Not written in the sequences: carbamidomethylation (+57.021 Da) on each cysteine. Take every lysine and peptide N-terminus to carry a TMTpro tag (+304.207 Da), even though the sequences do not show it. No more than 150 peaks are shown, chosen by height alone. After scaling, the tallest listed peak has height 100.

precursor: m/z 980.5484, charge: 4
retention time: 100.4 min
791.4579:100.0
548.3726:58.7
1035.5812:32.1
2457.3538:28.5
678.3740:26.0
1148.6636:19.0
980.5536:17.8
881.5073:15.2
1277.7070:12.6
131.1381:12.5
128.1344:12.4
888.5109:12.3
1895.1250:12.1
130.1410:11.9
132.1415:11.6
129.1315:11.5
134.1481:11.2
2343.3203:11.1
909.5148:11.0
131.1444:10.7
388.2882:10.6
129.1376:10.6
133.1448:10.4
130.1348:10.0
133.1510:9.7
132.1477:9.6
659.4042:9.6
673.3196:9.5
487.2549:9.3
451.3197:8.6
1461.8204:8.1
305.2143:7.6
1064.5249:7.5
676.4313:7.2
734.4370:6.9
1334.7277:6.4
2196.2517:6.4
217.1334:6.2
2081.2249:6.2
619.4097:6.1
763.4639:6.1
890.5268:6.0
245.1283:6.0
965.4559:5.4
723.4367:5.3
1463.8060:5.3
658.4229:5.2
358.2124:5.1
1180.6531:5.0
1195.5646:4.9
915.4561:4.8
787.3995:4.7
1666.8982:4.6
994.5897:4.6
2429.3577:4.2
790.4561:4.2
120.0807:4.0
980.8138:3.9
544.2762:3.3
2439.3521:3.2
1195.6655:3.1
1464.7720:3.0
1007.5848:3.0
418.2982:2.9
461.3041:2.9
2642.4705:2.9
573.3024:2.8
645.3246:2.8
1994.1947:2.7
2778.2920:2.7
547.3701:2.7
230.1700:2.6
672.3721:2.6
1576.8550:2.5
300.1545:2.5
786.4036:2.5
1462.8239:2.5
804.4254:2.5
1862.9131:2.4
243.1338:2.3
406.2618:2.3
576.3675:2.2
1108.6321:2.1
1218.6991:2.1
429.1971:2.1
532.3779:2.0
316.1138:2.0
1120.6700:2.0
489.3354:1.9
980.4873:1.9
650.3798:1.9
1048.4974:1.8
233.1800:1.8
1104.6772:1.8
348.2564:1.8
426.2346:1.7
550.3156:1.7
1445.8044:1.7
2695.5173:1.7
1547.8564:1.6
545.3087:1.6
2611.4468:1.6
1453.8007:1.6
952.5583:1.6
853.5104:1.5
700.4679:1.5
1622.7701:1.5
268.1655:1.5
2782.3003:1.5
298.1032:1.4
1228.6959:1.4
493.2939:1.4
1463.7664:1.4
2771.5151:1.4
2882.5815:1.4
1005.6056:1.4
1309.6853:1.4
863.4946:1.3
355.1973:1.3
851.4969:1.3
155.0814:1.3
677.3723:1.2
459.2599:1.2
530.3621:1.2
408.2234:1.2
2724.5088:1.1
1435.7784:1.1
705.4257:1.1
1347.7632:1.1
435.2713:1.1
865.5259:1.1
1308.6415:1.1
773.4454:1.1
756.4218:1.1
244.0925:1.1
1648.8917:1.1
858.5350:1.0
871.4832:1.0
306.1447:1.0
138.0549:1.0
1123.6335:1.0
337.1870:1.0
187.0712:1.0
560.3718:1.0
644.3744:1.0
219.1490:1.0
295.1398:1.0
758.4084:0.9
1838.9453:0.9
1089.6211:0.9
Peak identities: 120.08 Imm-F, 128.13 reporter ion, 129.13 reporter ion, 129.14 reporter ion, 130.13 reporter ion, 130.14 reporter ion, 131.14 reporter ion, 131.14 reporter ion, 132.14 reporter ion, 132.15 reporter ion, 133.14 reporter ion, 133.15 reporter ion, 134.15 reporter ion, 155.08 internal PG, 187.07 internal EG, 217.13 internal PF-CO, 243.13 internal LE, 244.09 internal DQ, 245.13 internal PF, 268.17 internal PGL, 298.10 internal EGE-H2O, 300.15 internal LEG, 305.21 cleaved tag, 306.14 internal SAF, 316.11 internal EGE, 355.20 internal PGLS, 358.21 internal LPF, 406.26 b1, 426.23 internal PGLSA, 429.20 internal LEGE, 451.32 y1, 487.25 internal PFLE, 493.29 b2, 530.36 y2-H2O, 532.38 internal VK, 544.28 internal PFLEG, 548.37 y2, 550.32 b3, 573.30 internal PGLSAF, 619.41 internal SVK, 650.38 a4, 658.42 y3-H2O, 659.40 y3-NH3, 673.32 internal PFLEGE, 676.43 y3, 678.37 b4, 700.47 internal KPGL, 734.44 internal DSVK, 763.46 a5, 773.45 b5-H2O, 791.46 b5, 871.48 b6-NH3, 888.51 b6, 890.53 y5, 980.55 parent++++, 1007.58 a7, 1035.58 b7, 1089.62 y15-H2O++, 1108.63 y7, 1120.67 a8, 1148.66 b8, 1195.67 y8, 1228.70 y17++, 1277.71 b9, 1334.73 b10, 1347.76 y10-H2O, 1435.78 a11, 1445.80 y11-NH3, 1463.77 b11, 1576.86 b12, 1838.95 b14, 1895.13 y12, 1994.19 y13, 2081.22 y14, 2196.25 y15, 2343.32 y16, 2429.36 a17, 2439.35 b17-H2O, 2457.35 b17, 2611.45 b19, 2642.47 y19, 2724.51 b20, 2771.52 y20, 2882.58 b22
Sequence: TSGQLPFLEGEIFDSVKPGLSAFVDQPK
Estimated confidence: 0.99
Molecular formula: C162[13C]21H287N35[15N]6O52; Monoisotopic mass: 3918.1600 Da; Backbone bonds with an ion: 25 of 27; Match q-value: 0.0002; Source protein: Ectonucleoside triphosphate diphosphohydrolase 5 (Entpd5, Q6P6S9); Position in protein: 70-97; Protein's organism: Rattus norvegicus

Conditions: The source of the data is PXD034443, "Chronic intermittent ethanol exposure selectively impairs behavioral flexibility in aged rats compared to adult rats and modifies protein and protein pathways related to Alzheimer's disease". Derived from Rattus norvegicus. Sample details: material: hippocampus; time: aged (70 weeks old at start); tmt mix: ethanol gavage and water gavage rats; fraction: 11. Cleavage enzyme: trypsin. These spectra were measured on Q Exactive HF.